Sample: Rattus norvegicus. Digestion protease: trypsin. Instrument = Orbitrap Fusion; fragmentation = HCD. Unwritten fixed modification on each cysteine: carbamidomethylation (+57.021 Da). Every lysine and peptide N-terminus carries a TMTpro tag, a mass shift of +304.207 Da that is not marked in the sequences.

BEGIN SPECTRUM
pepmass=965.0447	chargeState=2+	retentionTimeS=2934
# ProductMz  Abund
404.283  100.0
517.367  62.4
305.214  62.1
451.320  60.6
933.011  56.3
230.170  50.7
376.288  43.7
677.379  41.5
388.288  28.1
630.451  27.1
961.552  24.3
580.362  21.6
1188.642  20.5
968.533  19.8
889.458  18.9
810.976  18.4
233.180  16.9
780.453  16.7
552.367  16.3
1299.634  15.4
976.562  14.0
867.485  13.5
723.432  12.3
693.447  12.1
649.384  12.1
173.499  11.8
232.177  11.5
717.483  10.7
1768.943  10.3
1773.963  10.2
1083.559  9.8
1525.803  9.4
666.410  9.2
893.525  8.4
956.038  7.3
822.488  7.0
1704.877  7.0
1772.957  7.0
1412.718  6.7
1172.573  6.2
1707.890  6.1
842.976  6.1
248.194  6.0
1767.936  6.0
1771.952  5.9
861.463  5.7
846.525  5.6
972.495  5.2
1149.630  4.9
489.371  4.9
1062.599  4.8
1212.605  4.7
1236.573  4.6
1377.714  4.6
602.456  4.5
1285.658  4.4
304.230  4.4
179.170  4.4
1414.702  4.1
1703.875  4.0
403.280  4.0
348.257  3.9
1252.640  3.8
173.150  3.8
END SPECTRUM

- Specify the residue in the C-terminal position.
  Residue: lysine (K).

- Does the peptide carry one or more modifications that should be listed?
  None.

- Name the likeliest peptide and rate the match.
  VLLSEDTSGGNTK
Confidence in the match: near certain

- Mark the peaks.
  305.214 = cleaved tag, 376.288 = a1, 404.283 = b1, 451.320 = y1, 489.371 = a2, 517.367 = b2, 552.367 = y2, 602.456 = a3, 630.451 = b3, 649.384 = y3-NH3, 666.410 = y3, 717.483 = b4, 723.432 = y4, 780.453 = y5, 846.525 = b5, 867.485 = y6, 956.038 = p-H2O^2, 961.552 = b6, 968.533 = y7, 1062.599 = b7, 1083.559 = y8, 1149.630 = b8, 1188.642 = b9-H2O, 1212.605 = y9, 1299.634 = y10, 1377.714 = b11, 1412.718 = y11, 1525.803 = y12